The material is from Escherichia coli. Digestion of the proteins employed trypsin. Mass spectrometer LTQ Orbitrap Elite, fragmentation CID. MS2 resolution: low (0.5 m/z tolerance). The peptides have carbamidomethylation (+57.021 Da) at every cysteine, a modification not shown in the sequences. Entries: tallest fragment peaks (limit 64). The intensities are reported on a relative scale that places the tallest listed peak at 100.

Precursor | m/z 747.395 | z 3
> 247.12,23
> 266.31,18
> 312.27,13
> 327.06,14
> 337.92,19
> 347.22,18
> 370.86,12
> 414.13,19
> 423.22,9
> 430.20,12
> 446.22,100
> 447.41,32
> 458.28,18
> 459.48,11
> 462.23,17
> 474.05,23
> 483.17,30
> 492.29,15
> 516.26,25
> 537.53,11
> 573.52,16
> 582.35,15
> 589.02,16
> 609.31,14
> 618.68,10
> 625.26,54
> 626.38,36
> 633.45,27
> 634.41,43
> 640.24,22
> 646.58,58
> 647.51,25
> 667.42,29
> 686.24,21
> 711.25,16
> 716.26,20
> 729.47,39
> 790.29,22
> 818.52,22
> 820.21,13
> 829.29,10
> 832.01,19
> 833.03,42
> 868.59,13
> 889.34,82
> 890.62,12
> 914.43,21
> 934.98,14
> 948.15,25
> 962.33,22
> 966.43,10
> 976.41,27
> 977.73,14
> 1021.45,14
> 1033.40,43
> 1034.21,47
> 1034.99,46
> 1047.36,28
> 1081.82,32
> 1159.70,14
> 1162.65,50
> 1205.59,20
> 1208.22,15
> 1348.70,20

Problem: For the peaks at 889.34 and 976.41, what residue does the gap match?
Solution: That is a gap of 87.07, so it matches serine (S) (residue mass 87.03).

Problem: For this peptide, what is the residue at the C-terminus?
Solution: It is lysine (K).

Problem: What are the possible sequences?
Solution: AQFTDAAIKNFGSGWTWLVK
Certainty: secure, 99%

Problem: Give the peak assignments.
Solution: b3 at 347.22; b4-H2O at 430.20; b6 at 634.41; y5 at 646.58; y5 iso1 at 647.51; b13-H2O++ at 667.42; a8 at 790.29; y7 at 889.34; y8 at 976.41; y18++ at 1021.45; y9 at 1033.40; b19++ at 1047.36

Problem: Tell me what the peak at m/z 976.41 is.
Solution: The peak at m/z 976.41 belongs to y8, i.e. the last 8 residues (SGWTWLVK), charge 1+.

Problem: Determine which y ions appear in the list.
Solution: y5, y7, y8, y9 and y18.